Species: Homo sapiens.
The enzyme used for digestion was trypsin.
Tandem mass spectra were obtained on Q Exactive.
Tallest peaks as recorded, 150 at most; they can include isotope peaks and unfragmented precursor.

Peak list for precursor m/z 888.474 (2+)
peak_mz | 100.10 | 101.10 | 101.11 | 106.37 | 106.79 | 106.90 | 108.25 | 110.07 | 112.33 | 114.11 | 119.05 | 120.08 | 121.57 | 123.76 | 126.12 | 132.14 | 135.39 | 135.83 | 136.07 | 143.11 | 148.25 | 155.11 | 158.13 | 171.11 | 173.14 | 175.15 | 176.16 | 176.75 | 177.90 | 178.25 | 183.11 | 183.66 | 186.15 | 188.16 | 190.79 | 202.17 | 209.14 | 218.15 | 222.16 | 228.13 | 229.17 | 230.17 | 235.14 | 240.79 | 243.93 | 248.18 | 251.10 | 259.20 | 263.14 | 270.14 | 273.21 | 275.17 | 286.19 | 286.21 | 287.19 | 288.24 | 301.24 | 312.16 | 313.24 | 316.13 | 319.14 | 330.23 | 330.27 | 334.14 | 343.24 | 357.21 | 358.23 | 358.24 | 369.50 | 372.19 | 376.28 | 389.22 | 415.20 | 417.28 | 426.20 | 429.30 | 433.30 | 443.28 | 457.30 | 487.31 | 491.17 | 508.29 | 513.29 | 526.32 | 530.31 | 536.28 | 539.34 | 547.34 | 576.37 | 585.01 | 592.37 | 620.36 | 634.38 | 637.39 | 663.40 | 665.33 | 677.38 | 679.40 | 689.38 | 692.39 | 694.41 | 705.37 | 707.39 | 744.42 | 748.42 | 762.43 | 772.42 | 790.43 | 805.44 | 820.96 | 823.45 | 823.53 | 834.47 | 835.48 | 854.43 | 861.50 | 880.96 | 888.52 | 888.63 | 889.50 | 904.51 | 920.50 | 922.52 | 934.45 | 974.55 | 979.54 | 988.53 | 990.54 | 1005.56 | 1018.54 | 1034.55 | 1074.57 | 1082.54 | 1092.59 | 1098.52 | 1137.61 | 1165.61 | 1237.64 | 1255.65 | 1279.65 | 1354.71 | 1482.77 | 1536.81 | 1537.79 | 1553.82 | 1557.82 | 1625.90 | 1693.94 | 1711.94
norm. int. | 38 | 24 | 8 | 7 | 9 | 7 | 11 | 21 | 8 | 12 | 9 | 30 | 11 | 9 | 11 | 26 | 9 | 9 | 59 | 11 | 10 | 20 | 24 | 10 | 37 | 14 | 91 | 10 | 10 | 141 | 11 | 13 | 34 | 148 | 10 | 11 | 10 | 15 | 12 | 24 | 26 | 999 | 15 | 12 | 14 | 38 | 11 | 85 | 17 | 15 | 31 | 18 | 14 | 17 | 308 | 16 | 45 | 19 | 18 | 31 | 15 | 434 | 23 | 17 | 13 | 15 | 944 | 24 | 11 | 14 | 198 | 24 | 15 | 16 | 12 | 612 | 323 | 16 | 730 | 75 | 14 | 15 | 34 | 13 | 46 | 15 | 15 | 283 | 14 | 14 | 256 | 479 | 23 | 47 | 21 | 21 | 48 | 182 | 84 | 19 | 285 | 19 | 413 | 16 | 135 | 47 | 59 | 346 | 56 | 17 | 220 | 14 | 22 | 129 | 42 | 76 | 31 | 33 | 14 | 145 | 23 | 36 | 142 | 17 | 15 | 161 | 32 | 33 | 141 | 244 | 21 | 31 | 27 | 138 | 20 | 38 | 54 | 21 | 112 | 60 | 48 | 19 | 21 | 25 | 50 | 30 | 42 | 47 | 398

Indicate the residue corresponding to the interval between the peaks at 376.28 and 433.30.
Subtraction gives 57.02, which matches the residue mass of glycine (G) (57.02).

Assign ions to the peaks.
376.28 y1; 433.30 y2; 547.34 y3; 694.41 y4; 823.45 y5; 922.52 y6; 287.19 b1; 358.23 b2; 457.30 b3; 620.36 b4; 707.39 b5; 854.43 b6; 1082.54 b8; 530.31 y3-NH3; 677.38 y4-NH3; 805.44 y5-H2O; 904.51 y6-H2O; 1005.56 y7-CH4SO; 1092.59 y8-CH4SO; 1255.65 y9-CH4SO; 689.38 b5-H2O; 790.43 b6-CH4SO; 889.50 b7-CH4SO; 1018.54 b8-CH4SO; 1165.61 b9-CH4SO; 1279.65 b10-CH4SO; 259.20 a1; 330.23 a2; 429.30 a3; 592.37 a4; 679.40 a5; 235.14 int(VY-CO); 251.10 int(YS); 263.14 int(VY); 319.14 int(FNG); 230.17 cleaved tag; 126.12 reporter

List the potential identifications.
(tmt)-GAVYSM(ox)VEFNGK(tmt)
Chance of being right: 0.99

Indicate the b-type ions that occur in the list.
b1, b2, b3, b4, b5, b6 and b8.

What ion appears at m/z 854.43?
The identity of the m/z 854.43 peak is b6: the first 6 residues (GAVYSM), charge 1+.

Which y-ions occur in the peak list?
y1, y2, y3, y4, y5 and y6.